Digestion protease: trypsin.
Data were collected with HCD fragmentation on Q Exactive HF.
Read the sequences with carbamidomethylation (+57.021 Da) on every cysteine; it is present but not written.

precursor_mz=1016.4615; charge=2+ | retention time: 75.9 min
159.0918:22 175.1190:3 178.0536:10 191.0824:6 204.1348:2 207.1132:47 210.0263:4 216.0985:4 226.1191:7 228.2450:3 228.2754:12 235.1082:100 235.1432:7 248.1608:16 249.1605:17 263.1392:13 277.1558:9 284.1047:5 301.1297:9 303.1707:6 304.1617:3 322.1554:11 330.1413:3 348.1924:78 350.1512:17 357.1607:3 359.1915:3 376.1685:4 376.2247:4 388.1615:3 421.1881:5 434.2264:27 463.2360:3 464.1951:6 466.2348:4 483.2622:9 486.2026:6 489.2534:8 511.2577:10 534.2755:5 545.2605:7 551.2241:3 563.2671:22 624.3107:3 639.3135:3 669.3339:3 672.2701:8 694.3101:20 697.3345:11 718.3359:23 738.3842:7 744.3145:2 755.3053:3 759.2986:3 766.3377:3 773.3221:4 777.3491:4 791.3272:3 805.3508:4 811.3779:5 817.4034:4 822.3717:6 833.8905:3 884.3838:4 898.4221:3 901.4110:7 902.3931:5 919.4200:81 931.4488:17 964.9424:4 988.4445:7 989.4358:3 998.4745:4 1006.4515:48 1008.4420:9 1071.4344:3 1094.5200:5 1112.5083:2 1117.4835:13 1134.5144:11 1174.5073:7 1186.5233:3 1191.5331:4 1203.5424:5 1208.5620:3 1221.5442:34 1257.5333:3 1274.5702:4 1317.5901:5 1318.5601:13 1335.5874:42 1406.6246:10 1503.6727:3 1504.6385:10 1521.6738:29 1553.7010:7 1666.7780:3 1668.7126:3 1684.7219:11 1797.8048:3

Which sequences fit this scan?
AYLYWNSQSPQMEGETK
Assignment confidence: near certain

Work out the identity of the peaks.
159.09 Imm-W, 207.11 a2, 216.10 int. SQ, 226.12 int. PQ, 235.11 b2, 248.16 y2, 249.16 int. YL-CO, 277.16 int. YL, 301.13 int. WN, 322.16 int. YW-CO, 330.14 int. NSQ, 348.19 b3, 350.15 int. YW, 357.16 int. PQM, 359.19 y3-H2O, 388.16 int. WNS, 434.23 y4, 463.24 int. LYW, 464.20 int. YWN, 483.26 a4, 486.20 int. PQME, 511.26 b4, 545.26 y5-H2O, 551.22 int. YWNS, 563.27 y5, 672.27 int. PQMEGE, 694.31 y6, 697.33 b5, 805.35 y7-NH3, 811.38 b6, 822.37 y7, 898.42 b7, 901.41 y8-H2O, 902.39 y8-NH3, 919.42 y8, 988.44 y9-H2O, 989.44 y9-NH3, 1006.45 y9, 1117.48 y10-NH3, 1134.51 y10, 1203.54 y11-H2O, 1221.54 y11, 1317.59 y12-H2O, 1318.56 y12-NH3, 1335.59 y12, 1503.67 y13-H2O, 1504.64 y13-NH3, 1521.67 y13, 1684.72 y14, 1797.80 y15

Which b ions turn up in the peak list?
b2, b3, b4, b5, b6 and b7.